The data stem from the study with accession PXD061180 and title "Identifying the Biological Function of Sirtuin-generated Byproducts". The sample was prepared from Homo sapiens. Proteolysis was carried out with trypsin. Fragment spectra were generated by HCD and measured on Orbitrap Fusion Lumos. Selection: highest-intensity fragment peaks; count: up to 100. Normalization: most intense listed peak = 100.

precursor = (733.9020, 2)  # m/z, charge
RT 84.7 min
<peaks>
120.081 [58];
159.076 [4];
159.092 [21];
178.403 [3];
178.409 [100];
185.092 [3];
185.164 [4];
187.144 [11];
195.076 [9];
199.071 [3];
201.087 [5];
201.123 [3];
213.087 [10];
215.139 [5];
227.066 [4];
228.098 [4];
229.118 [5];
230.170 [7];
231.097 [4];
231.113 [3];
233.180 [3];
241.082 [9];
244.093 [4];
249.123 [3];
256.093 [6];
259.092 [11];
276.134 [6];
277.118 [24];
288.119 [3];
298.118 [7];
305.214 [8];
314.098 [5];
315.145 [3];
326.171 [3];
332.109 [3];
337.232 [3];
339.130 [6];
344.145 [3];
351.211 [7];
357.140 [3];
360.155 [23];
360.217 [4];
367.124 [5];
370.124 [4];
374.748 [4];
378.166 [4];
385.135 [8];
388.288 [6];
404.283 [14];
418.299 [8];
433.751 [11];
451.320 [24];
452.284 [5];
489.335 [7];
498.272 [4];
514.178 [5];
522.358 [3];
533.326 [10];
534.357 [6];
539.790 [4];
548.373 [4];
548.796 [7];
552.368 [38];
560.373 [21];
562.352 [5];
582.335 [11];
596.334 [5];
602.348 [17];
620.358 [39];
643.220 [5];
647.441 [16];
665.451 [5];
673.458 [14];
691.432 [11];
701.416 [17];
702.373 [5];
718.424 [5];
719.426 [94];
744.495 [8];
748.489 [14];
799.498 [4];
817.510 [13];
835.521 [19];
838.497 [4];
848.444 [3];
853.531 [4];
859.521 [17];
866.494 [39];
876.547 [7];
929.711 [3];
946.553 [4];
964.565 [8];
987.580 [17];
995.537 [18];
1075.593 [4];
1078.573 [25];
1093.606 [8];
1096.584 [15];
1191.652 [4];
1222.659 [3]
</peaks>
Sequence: (+304.21)-LAALADQWQF, 75%
Measured neutral mass: 1465.789 Da
Fragment assignments: b1 at 418.30; b2 at 489.34; b3 at 560.37; b4 at 673.46; b5 at 744.50; b6 at 859.52; b7 at 987.58; y2-H2O at 276.13; y2-NH3 at 277.12; imm. F at 120.08; imm. W at 159.09; tag ion at 305.21